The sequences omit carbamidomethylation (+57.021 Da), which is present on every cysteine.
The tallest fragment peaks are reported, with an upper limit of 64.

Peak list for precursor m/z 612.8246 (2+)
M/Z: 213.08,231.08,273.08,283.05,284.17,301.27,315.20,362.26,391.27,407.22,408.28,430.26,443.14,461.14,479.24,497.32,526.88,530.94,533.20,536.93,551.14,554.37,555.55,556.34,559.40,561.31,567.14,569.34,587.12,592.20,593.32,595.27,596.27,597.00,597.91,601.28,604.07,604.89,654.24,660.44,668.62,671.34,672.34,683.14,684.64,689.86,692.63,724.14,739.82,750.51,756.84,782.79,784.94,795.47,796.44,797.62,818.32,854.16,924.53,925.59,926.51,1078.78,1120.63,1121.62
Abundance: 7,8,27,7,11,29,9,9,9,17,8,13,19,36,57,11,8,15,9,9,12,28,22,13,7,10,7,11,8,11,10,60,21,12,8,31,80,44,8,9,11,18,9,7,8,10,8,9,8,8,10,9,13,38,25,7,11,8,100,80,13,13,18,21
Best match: NWEQIFFLK 0.99
Modifications: none
Elemental formula: C61H85N13O14
Precursor error: +0.6 ppm
Explained intensity: 35%
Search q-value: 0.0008
Source protein: Strictosidine synthase conserved region domain-containing protein (KP509_19G001500, A0A8T2SKL4)
Residues: 134-142
Organism: Ceratopteris richardii
Neutral mass: 1223.635 Da
Stretches of unproven order: N1-W2, Q4-I5, F7-K9
Fragment assignments: y7 = 924.53 | precursor-H2O^2 = 604.07 | y6 = 795.47 | b2 = 301.27 | y4 = 554.37 | a2 = 273.08 | y6 iso1 = 796.44 | b5 = 671.34 | y3 = 407.22 | b3 = 430.26 | b2-NH3 = 284.17 | b6 = 818.32 | b5 iso1 = 672.34 | b5-NH3 = 654.24 | b2-H2O = 283.05

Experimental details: The sample analysed here came from Ceratopteris richardii. Frozen fronds powdered, extracted in Tris/NaCl/NP40 buffer, fractionated by SEC (BioSep SEC-s4000), SP3 bead digestion with trypsin, C18 desalting, Orbitrap Fusion data-dependent CID, 75 min gradient. Sample conditions: run type: fraction series; material: frond extract; extract: native extract, size exclusion chromatography. Digested with trypsin. The instrument was Orbitrap Fusion. Expect fragment mass errors of up to 0.5 m/z.